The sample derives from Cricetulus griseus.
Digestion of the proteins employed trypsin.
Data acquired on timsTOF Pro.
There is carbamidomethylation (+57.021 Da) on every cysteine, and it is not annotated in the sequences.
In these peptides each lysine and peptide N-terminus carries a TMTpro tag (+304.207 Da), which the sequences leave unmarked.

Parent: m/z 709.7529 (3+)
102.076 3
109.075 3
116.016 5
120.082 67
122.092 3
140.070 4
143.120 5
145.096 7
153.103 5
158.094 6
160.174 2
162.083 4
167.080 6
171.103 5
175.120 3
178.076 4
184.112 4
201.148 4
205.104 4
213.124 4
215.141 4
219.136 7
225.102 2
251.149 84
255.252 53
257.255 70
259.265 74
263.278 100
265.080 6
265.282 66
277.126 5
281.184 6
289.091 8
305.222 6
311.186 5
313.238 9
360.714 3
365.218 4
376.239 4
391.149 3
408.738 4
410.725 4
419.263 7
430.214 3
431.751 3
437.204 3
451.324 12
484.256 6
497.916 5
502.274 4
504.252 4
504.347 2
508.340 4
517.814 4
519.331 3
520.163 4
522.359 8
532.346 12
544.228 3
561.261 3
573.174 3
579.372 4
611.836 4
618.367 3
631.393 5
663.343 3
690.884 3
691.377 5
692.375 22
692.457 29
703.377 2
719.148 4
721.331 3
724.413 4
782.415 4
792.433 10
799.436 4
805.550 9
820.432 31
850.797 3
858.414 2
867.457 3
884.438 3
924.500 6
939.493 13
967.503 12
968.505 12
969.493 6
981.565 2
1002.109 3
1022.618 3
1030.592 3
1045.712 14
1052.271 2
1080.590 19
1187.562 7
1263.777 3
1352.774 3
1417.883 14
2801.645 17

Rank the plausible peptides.
* NICQFLIEIGLAK 0.99

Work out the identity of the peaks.
immonium F 120.082, b1 419.263, y1 451.324, a2 504.347, y2 522.359, b2 532.346, b3 692.375, y4 692.457, y5 805.550, b4 820.432, b5 967.503, b5 iso1 968.505, b6 1080.590, y10-H2O 1417.883

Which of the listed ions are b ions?
b1, b2, b3, b4, b5 and b6.

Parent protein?
Eukaryotic translation initiation factor 1-like protein (H671_5g14919, A0A061I3B9), residues 92 to 104 (other genes whose proteins hold it: 6).

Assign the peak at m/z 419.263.
The peak at m/z 419.263 is b1: the first residue (N), charge 1+.

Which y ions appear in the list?
y1, y2, y4 and y5.